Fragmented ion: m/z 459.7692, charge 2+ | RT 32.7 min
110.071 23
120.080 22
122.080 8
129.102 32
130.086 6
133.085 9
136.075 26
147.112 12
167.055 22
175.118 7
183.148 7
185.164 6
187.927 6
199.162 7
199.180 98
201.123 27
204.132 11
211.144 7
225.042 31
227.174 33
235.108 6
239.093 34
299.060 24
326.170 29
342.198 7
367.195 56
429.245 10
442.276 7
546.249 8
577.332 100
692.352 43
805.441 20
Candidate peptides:
1. LLDPLYGK, 99%
Molecular formula: C44H71N9O12; Theoretical neutral mass: 917.5222 Da; Cleavages seen: 6 of 7; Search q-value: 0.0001; Species: Vibrio cholerae; Order not shown by the fragments: P4-L5
Labelled peaks: 577.332 = y5, 199.180 = a2, 367.195 = y3, 692.352 = y6, 227.174 = b2, 129.102 = y1-H2O, 326.170 = int LDP, 136.075 = Imm-Y, 805.441 = y7, 147.112 = y1, 204.132 = y2, 342.198 = b3, 183.148 = int PL-CO, 211.144 = int PL, 130.086 = y1-NH3

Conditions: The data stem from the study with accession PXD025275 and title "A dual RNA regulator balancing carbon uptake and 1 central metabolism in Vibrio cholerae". The sample analysed here came from Vibrio cholerae O1 biovar El Tor str. N16961. Conditions of this sample: material: cell lysate immunoprecipitate; genotype: wild type with empty vector control; treatment: anti-FLAG pull-down; medium: LB; time: mid-log phase. The digestion used trypsin. Note that the data were acquired on Q Exactive Plus with HCD fragmentation.